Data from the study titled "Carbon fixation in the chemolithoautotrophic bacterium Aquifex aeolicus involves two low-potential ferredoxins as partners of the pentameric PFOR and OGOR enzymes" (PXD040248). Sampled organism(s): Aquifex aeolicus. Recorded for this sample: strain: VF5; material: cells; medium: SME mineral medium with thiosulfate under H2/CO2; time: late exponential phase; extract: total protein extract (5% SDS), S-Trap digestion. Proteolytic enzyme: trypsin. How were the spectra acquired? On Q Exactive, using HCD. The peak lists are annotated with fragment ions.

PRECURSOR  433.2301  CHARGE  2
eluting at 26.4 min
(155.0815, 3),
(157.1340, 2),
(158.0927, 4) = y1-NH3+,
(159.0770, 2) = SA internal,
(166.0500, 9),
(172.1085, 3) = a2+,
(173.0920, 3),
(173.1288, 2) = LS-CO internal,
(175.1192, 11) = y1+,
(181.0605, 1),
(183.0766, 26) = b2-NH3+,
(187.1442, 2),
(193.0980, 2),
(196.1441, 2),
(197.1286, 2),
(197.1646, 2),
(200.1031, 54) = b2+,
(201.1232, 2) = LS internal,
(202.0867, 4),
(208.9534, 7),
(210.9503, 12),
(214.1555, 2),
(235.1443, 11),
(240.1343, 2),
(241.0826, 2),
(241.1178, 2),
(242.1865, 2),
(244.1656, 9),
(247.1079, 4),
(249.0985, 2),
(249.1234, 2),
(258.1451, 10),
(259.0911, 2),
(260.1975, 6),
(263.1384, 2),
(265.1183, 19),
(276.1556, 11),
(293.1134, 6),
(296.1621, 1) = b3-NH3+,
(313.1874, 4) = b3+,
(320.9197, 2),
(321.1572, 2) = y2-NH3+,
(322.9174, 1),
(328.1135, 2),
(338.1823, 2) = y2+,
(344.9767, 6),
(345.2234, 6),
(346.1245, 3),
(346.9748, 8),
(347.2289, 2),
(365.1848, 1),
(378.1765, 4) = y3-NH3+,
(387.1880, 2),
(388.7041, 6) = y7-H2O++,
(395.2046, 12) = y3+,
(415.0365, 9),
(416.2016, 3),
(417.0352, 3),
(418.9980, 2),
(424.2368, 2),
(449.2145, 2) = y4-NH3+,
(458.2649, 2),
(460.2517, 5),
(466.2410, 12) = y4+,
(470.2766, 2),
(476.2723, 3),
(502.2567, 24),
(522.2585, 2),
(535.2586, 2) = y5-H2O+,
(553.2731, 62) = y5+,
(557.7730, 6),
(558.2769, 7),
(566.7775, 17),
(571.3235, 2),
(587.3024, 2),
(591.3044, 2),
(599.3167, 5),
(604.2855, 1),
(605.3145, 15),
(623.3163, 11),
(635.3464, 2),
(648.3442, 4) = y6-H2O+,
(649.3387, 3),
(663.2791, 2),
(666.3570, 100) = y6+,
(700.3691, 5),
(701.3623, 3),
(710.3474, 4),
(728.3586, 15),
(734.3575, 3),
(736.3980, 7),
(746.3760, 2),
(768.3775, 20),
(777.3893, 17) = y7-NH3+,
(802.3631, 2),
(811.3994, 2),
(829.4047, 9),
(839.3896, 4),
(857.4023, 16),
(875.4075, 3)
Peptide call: AQLSAGYR (prob. 99%)
Modifications: none; Elemental formula: C37H60N12O12; Theoretical neutral mass: 864.4454 Da; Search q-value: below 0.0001; Source protein: Carbamoyl phosphate synthase large chain, C-terminal section (carB2, O67233); Location: 390-397; Protein's organism: Aquifex aeolicus